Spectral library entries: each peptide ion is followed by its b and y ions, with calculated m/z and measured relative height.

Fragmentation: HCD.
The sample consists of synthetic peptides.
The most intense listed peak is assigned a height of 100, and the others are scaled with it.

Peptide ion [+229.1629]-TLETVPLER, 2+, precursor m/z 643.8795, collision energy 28
175.119 100 y1+
304.162 3 y2+
331.218 37 b1+
444.302 18 b2+
514.298 24 y4+
573.345 33 b3+
613.367 10 y5+
674.392 36 b4+
714.414 29 y6+
773.461 84 b5+
843.457 19 y7+
956.541 25 y8+
1112.640 24 b8+

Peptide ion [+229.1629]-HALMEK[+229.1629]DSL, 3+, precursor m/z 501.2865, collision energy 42
110.071 2 imm H
132.102 7 y1+
184.118 11 b1++
219.134 6 y2+
219.637 11 b2++
276.179 7 b3++
367.229 71 b1+
438.266 100 b2+
551.350 40 b3+
584.849 2 b6++
642.363 6 b7++
682.391 5 b4+
691.419 9 y4+
811.433 1 b5+
820.461 8 y5+
951.502 4 y6+

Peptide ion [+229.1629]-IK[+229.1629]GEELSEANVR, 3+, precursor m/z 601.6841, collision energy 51
175.119 100 y1+
274.187 18 y2+
343.254 33 b1+
350.760 7 b2++
379.270 8 b3++
388.230 8 y3+
443.792 44 b4++
459.267 43 y4+
508.313 80 b5++
564.855 23 b6++
588.310 8 y5+
608.371 17 b7++
672.892 5 b8++
675.342 13 y6+
757.534 2 b3+
788.426 13 y7+
886.576 4 b4+
917.469 7 y8+
1015.619 6 b5+
1046.511 2 y9+
1103.533 7 y10+

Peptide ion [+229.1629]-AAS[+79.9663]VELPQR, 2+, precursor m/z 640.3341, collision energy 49
175.119 100 y1+
301.207 67 b1+
303.178 7 y2+
372.244 36 b2+
400.230 54 y3+
513.314 48 y4+
741.425 5 y6+
767.354 2 b5+

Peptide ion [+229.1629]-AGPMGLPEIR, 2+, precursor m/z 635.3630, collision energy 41
175.119 76 y1+
288.203 100 y2+
301.207 37 b1+
358.229 30 b2+
455.282 5 b3+
514.298 23 y4+
586.322 21 b4+
627.382 5 y5+
643.344 89 b5+
684.404 12 y6+
756.428 50 b6+
815.444 6 y7+
853.480 2 b7+
912.497 12 y8+
969.519 25 y9+
982.523 17 b8+

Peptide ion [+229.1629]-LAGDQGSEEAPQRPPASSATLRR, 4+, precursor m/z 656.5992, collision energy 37
175.119 65 y1+
222.656 1 y3++
273.180 3 y4++
308.698 3 y5++
331.220 2 y2+
343.254 22 b1+
352.214 4 y6++
395.730 3 y7++
414.291 22 b2+
444.304 3 y3+
471.313 21 b3+
479.608 24 y13+++
479.775 3 y9++
503.287 63 y14+++
528.301 21 y10++
545.352 4 y4+
546.301 17 y15+++
586.340 100 b4+
589.315 8 y16+++
606.352 2 y11++
616.389 3 y5+
618.326 8 y17+++
637.333 10 y18+++
670.381 4 y12++
680.019 5 y19+++
703.421 3 y6+
714.398 28 b5+
718.908 76 y13++
754.426 41 y14++
761.047 8 y22+++
771.420 42 b6+
784.897 5 b13++
790.453 4 y7+
817.093 11 b22+++
818.948 27 y15++
858.452 23 b7+
883.469 15 y16++
917.468 2 b16++
926.985 10 y17++
955.496 13 y18++
960.984 2 b17++
987.494 23 b8+
1004.500 1 b18++
1019.525 2 y19++
1055.596 8 y10+
1090.543 2 b20++
1105.549 2 y21++
1116.537 18 b9+
1141.068 2 y22++
1147.085 1 b21++
1187.574 5 b10+

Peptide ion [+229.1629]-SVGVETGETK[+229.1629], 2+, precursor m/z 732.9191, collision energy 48
317.202 100 b1+
376.276 27 y1+
416.271 31 b2+
473.292 75 b3+
477.323 26 y2+
572.361 23 b4+
606.366 4 y3+
663.387 10 y4+
701.403 19 b5+
764.435 9 y5+
802.451 3 b6+
859.472 4 b7+
893.478 6 y6+
988.515 3 b8+
992.546 1 y7+
1049.568 3 y8+
1089.562 1 b9+

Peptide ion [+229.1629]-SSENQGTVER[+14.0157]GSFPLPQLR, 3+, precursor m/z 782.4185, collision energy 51
175.119 100 y1+
288.203 16 y2+
317.202 41 b1+
404.234 41 b2+
416.262 5 y3+
513.314 42 y4+
533.277 61 b3+
626.398 5 y5+
647.320 42 b4+
723.451 23 y6+
738.368 8 b12++
775.378 14 b5+
832.400 17 b6+
870.520 4 y7+
933.448 9 b7+
957.552 4 y8+
1014.573 9 y9+

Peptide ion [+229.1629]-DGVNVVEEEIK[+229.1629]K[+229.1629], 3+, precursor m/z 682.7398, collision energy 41
345.197 44 b1+
367.270 4 y2++
376.276 47 y1+
402.219 38 b2+
423.812 27 y3++
488.334 24 y4++
501.287 45 b3+
552.855 24 y5++
615.330 100 b4+
617.376 13 y6++
666.911 22 y7++
714.398 71 b5+
716.445 11 y8++
733.534 26 y2+
773.466 18 y9++
813.467 34 b6+
823.000 3 y10++
835.972 15 b11++
846.618 18 y3+
851.511 14 y11++
942.509 24 b7+
975.660 12 y4+
1071.552 17 b8+
1104.703 18 y5+
1200.595 24 b9+
1233.745 21 y6+
1313.679 4 b10+
1332.814 20 y7+
1545.925 8 y9+

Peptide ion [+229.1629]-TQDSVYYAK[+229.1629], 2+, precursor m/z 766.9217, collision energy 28
331.218 18 b1+
376.276 28 y1+
447.313 32 y2+
459.276 13 b2+
574.303 100 b3+
610.376 23 y3+
661.335 11 b4+
760.404 38 b5+
773.440 36 y4+
872.508 12 y5+
923.467 29 b6+
959.540 88 y6+
1074.567 13 y7+
1086.531 14 b7+
1157.568 14 b8+
1202.625 13 y8+

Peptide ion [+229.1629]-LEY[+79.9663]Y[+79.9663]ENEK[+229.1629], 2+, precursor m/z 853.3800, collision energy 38
343.254 83 b1+
376.276 100 y1+
472.297 78 b2+
505.318 36 y2+
619.361 36 y3+
715.327 28 b3+
748.404 18 y4+
958.356 9 b4+
991.434 10 y5+
1087.399 9 b5+
1201.442 13 b6+
1234.463 11 y6+
1330.484 11 b7+